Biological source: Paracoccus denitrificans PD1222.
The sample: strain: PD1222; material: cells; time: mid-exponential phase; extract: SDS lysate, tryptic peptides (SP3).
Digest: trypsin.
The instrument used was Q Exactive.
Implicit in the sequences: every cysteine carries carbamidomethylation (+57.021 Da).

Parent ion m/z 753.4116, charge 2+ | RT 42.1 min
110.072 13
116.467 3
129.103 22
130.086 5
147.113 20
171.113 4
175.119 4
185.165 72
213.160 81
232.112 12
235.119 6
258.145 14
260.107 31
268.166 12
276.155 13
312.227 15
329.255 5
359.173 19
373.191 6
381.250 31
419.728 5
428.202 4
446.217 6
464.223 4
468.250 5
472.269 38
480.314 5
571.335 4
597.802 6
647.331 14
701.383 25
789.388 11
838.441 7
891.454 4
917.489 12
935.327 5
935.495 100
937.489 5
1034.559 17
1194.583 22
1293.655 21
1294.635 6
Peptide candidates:
1) VIVCVPHGATPVEK	0.99
PTMs: only the fixed ones; Chemical formula: C67H112N18O19S; Mass error: +1.0 ppm; Intensity explained: 85%; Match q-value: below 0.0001; Protein: Cell shape-determining protein MreB (mreB, A1B9A4); Residues: 127-140; Precursor neutral mass: 1504.809 Da
Fragment ions:
110.072 13 Imm-H
116.467 3 ?
129.103 22 y1-H2O
130.086 5 y1-NH3
147.113 20 y1
171.113 4 ?
175.119 4 ?
185.165 72 a2
213.160 81 b2
232.112 12 int(VC-CO)
235.119 6 int(PH)
258.145 14 y2-H2O
260.107 31 int(VC)
268.166 12 ?
276.155 13 y2
312.227 15 b3
329.255 5 ?
359.173 19 int(VCV)
373.191 6 int(IVC)
381.250 31 ?
419.728 5 y8++
428.202 4 ?
446.217 6 ?
464.223 4 int(PHGAT)
468.250 5 y9++
472.269 38 y4
480.314 5 ?
571.335 4 b5
597.802 6 y11++
647.331 14 y12++
701.383 25 y7
789.388 11 ?
838.441 7 y8
891.454 4 ?
917.489 12 y9-H2O
935.327 5 ?
935.495 100 y9
937.489 5 ?
1034.559 17 b10
1194.583 22 y11
1293.655 21 y12
1294.635 6 ?